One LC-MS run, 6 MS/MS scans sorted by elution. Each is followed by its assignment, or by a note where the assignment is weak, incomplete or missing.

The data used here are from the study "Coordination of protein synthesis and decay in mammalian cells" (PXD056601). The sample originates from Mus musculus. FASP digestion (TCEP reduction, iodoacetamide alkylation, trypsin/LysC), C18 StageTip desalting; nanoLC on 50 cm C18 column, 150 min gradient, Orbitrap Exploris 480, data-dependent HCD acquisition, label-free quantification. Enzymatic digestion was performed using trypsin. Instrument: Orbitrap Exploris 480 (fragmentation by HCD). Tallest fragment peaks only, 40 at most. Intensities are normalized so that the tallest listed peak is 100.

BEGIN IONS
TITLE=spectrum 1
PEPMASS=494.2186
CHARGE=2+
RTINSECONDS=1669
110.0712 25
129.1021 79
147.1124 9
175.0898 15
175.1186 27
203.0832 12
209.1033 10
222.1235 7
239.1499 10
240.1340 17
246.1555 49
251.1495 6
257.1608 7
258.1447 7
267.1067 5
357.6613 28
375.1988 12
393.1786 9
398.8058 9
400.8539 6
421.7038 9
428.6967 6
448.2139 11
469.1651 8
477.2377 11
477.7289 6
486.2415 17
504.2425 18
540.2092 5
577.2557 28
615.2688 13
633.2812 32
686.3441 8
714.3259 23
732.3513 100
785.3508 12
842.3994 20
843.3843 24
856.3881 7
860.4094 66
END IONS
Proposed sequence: MAAHESDAR
Confidence: 99%
Alternative assignments: none in contention
Peak labels:
y2	246.1555
y5	577.2557
y6(2+)	357.6613
y1	175.1186
imm(H)	110.0712
a2	175.0898
y7	785.3508
b2	203.0832
y4	448.2139
y7(2+)	393.1786
internal HESD	469.1651
y8	856.3881
y8(2+)	428.6967

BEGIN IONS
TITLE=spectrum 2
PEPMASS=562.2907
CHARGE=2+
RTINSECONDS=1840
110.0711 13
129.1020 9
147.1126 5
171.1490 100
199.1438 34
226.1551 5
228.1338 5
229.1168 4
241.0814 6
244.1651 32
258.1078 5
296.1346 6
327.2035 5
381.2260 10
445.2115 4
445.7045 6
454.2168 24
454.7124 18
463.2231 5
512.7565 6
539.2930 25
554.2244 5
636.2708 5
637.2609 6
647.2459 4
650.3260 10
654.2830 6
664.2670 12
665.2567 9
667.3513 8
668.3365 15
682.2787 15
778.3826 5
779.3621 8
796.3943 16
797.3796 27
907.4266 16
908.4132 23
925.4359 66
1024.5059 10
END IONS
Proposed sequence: VVQEQ[+0.9840]GTHPK
Confidence: 85%
Alternative assignments: VVQ[+0.9840]EQGTHPK - 10%
Peak labels for the first candidate:
a2	171.1490
y8	925.4359
b2	199.1438
y2	244.1651
y7	797.3796
y5	539.2930
y8-H2O(2+)	454.2168
y8-NH3	908.4132
y8-NH3(2+)	454.7124
y8-H2O	907.4266
y6	668.3365
imm(H)	110.0711
y9	1024.5059
y3	381.2260
y6-H2O	650.3260
y1-H2O	129.1020
y7-H2O	779.3621
y9(2+)	512.7565
internal GTH	296.1346
internal VQ	228.1338
y1	147.1126
y2-H2O	226.1551
b3	327.2035
internal QE	258.1078
y8(2+)	463.2231

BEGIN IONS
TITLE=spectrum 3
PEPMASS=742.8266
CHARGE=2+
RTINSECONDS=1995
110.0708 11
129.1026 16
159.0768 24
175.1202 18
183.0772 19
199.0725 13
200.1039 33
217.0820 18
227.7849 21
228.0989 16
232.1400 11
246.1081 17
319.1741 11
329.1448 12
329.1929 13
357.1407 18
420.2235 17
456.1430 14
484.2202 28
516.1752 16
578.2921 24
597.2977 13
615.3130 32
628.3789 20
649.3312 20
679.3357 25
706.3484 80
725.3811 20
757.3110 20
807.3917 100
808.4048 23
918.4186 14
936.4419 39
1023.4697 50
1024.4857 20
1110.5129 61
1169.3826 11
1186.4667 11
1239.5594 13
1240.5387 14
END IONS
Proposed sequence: TGSESSQ[+0.9840]TGASATSGR
Confidence: 99%
Alternative assignments: none in contention
Peak labels:
y9	807.3917
y8	706.3484
y12	1110.5129
y11	1023.4697
y10	936.4419
y6	578.2921
b2	159.0768
y7	649.3312
y1	175.1202
b4-H2O	357.1407
internal SE	217.0820
y4	420.2235
b3	246.1081
b3-H2O	228.0989
y10-H2O	918.4186
y13	1239.5594
internal SE-H2O	199.0725
y2	232.1400
y3	319.1741

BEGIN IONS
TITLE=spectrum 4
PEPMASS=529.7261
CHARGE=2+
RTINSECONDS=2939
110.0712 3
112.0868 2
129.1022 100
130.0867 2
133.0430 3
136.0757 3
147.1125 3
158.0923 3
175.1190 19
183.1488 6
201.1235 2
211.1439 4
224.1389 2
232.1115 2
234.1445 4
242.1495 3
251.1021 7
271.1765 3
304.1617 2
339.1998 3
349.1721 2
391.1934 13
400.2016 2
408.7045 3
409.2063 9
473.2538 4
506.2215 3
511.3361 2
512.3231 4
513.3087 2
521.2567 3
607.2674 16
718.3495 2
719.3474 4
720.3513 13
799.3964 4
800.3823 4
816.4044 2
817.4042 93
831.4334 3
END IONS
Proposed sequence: DYC[+57.0215]VTAN[+0.9840]SK
Confidence: 70%
Alternative assignments: other - 30%
Peak labels:
y1-H2O	129.1022
a2	251.1021
y2	234.1445
y1	147.1125
y5	521.2567
imm(C(cam))	133.0430
imm(Y)	136.0757
y3	349.1721
y1-NH3	130.0867

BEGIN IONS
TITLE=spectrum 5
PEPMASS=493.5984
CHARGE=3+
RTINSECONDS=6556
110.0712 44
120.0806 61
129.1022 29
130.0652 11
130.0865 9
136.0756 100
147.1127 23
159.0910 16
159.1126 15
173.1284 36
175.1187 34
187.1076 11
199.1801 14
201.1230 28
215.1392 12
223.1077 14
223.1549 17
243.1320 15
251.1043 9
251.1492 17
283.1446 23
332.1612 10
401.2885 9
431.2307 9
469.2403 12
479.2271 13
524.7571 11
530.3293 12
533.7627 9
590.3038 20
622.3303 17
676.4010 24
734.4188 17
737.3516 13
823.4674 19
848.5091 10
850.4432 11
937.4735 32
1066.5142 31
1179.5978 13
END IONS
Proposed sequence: VSILESLDKW[+3.9949]ER
Confidence: 90%
Alternative assignments: none in contention
Peak labels:
y1	175.1187
y7	937.4735
y8	1066.5142
y9(2+)	590.3038
y4	622.3303
imm(W)	159.0910
a2	159.1126
y5	737.3516
y9	1179.5978
y7(2+)	469.2403
b2	187.1076
y6	850.4432
y8-H2O(2+)	524.7571
y8(2+)	533.7627

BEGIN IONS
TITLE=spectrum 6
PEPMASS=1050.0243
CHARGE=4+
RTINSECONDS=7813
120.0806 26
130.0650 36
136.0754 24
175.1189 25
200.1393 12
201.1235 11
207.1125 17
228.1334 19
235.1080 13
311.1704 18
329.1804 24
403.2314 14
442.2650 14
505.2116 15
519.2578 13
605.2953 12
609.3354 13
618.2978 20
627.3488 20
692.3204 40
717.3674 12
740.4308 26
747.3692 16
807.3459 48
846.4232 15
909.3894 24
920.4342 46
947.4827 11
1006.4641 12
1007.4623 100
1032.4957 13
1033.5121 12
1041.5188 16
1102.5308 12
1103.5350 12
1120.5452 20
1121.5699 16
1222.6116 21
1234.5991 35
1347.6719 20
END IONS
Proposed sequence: LSQLGGALPMFELVEQQPSHLAC[+57.0215]QDVLNLSLDSSDVER via the M+1 peak
Confidence: 85%
Alternative assignments: other - 15%
Peak labels:
y9	1007.4623
y7	807.3459
y8	920.4342
y6	692.3204
y11	1234.5991
b8	740.4308
imm(F)	120.0806
y1	175.1189
b3	329.1804
internal PMFEL	618.2978
y10	1120.5452
y12	1347.6719
b7	627.3488
internal LN	228.1334
b3-H2O	311.1704
internal PMFE	505.2116
b4	442.2650
y3	403.2314
b7-H2O	609.3354
y10-H2O+i	1103.5350
internal PMFELV	717.3674
y5	605.2953
internal LN-CO	200.1393
y10-H2O	1102.5308
b2	201.1235